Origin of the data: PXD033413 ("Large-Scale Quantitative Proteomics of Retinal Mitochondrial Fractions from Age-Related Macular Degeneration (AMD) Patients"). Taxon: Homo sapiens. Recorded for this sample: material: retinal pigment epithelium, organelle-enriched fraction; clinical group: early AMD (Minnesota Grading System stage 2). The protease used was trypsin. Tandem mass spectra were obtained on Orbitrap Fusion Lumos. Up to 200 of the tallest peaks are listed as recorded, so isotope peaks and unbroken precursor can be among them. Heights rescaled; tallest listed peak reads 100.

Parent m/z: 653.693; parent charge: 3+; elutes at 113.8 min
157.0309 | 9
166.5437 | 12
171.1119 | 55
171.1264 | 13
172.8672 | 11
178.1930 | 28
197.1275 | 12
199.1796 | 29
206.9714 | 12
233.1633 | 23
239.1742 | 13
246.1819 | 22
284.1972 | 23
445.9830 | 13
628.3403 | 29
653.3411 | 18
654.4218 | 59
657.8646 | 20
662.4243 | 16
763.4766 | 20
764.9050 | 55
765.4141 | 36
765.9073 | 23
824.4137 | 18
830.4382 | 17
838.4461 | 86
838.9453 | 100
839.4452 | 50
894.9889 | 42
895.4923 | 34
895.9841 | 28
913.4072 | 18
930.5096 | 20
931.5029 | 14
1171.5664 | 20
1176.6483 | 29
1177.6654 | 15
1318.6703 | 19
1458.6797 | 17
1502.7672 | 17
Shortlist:
* VAIFGGTHGNELTGVFLVK - good
Formula: C91H143N23O25 | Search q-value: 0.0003 | From protein: Aspartoacylase (ASPA, P45381) | Species: Homo sapiens | Observed mass: 1958.057 Da
Interpreted peaks:
838.9453 → y16²⁺ isotope
838.4461 → y16²⁺
171.1119 → b2
764.9050 → y15²⁺
839.4452 → y16²⁺ 2nd isotope
894.9889 → y17²⁺
895.4923 → y17²⁺ isotope
628.3403 → b7-H2O
1176.6483 → y11
284.1972 → b3
246.1819 → y2
930.5096 → y18²⁺
763.4766 → y7
662.4243 → y6